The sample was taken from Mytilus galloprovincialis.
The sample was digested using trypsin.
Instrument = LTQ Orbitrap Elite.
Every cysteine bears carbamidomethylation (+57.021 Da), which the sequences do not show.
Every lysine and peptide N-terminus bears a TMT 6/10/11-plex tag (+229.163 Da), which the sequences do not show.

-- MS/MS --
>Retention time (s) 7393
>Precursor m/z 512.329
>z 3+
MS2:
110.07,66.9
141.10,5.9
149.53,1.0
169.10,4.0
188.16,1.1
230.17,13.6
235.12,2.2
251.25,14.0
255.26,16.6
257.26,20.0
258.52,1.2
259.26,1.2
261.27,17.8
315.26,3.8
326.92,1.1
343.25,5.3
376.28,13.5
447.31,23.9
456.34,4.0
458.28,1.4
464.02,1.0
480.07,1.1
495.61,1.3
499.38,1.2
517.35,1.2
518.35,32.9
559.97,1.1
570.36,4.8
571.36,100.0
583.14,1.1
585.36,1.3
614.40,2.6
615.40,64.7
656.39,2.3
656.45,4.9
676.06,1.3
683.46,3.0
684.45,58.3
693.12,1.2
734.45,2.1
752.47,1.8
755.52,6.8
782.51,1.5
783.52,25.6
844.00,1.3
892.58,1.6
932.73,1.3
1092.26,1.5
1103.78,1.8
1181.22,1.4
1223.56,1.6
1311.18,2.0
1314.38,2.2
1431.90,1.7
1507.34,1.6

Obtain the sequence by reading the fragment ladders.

A precursor at m/z 512.329 with charge 3+ means a neutral mass of 1533.965 Da.

y series | from C-terminus | start H2O + H+ (19.018):
y1 376.28: +357.26 = K(+229.16)
y2 447.31: +71.03 = A
y3 518.35: +71.04 = A
y4 615.40: +97.05 = P
y5 752.47: +137.07 = H
Delta (MH+ - last y): 782.50 = a stretch that the mass alone does not identify

b fragments, read from the N-terminus, starting with one proton (1.007):
b1 343.25: +342.24 = L/I with the terminal +229.16
b2 456.34: +113.09 = L/I
b3 571.36: +115.02 = D
b4 684.45: +113.09 = L/I
b5 783.52: +99.07 = V

The sequence assigned to this spectrum is ILDIVHPAAK, and its computed mass is 1533.965 Da. The mass differences alone cannot distinguish L from I.

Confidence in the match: very high
Peak annotations:
mz,ion
110.07,immonium H
141.10,internal PA-CO
169.10,internal PA
230.17,cleaved tag
235.12,internal HP
315.26,a(1)
343.25,b(1)
376.28,y(1)
447.31,y(2)
456.34,b(2)
518.35,y(3)
571.36,b(3)
615.40,y(4)
656.45,a(4)
684.45,b(4)
752.47,y(5)
755.52,a(5)
783.52,b(5)